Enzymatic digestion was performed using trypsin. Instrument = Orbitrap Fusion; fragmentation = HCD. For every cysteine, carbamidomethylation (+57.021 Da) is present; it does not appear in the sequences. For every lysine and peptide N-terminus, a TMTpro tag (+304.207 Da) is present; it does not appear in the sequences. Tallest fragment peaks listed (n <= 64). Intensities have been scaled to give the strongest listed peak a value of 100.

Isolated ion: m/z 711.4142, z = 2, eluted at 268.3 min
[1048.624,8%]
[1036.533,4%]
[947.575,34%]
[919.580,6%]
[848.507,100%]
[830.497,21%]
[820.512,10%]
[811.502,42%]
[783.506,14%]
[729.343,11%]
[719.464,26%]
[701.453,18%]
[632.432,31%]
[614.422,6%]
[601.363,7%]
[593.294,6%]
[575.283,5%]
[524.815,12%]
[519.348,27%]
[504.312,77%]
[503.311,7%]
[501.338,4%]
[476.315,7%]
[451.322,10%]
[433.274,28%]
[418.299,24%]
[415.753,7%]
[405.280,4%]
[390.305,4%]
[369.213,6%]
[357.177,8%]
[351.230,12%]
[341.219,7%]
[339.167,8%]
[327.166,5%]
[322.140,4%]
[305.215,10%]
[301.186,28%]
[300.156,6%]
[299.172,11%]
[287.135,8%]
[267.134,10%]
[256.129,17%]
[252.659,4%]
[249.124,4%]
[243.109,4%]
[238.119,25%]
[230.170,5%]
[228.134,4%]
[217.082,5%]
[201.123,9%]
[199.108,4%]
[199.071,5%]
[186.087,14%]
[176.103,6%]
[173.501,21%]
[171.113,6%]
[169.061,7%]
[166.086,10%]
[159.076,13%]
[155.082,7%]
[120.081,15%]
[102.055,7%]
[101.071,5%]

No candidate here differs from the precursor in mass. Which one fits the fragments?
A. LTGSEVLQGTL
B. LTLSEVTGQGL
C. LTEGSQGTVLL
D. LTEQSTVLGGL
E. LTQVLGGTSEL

B
Matched b and y ion counts: 2 for A, 7 for B, 2 for C, 2 for D and 2 for E.

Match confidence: confident, 99%
Annotated peaks: b1 +L = 418.299; b2 +T = 519.348; b3 +L = 632.432; b4 +S = 719.464; b5 +E = 848.507; b6 +V = 947.575; b7 +T = 1048.624; y2-H2O = 171.113; y3-H2O = 299.172; y3-NH3 = 300.156; y4-NH3 = 357.177; b2-H2O = 501.338; b3-H2O = 614.422; b4-H2O = 701.453; b5-H2O = 830.497; a1 = 390.305; a5 = 820.512; a6 = 919.580; internal-GQG = 243.109; internal-TGQ = 287.135; imm Q = 101.071; imm E = 102.055; cleaved tag = 305.215